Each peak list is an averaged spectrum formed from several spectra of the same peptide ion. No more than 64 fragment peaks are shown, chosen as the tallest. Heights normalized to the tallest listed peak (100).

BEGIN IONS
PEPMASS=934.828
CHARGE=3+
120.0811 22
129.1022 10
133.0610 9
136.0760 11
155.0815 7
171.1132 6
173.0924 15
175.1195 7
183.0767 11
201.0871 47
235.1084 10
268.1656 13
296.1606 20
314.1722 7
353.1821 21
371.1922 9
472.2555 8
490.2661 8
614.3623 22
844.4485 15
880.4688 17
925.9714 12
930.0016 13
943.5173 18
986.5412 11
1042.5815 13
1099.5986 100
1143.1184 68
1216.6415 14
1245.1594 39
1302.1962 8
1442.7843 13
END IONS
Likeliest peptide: EALGFSPELVMSVTGNKVVTEPLAGTR
Confidence: 0.99
Mods: none
Elemental formula: C123H204N32O40S
Matched intensity: 87%
Bond coverage: 14 of 26
Order not fixed by the main ion series: E1-A2, P7-E8, M11-V13, T14-K17, T20-E21, P22-T26
Marked peaks: y21++ = 1099.5986, y22++ = 1143.1184, b2 = 201.0871, y24++ = 1245.1594, F immonium = 120.0811, y6 = 614.3623, b4-H2O = 353.1821, b3-H2O = 296.1606, y9 = 943.5173, y17++ = 880.4688, a2 = 173.0924, y8 = 844.4485, y23++ = 1216.6415, y14 = 1442.7843, y18++ = 930.0016, y10 = 1042.5815, b2-H2O = 183.0767, y19++ = 986.5412, FS internal = 235.1084, b4 = 371.1922, y9++ = 472.2555, y1 = 175.1195, b3 = 314.1722, LG internal = 171.1132

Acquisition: The material is from Escherichia coli. Precursors were fragmented using HCD.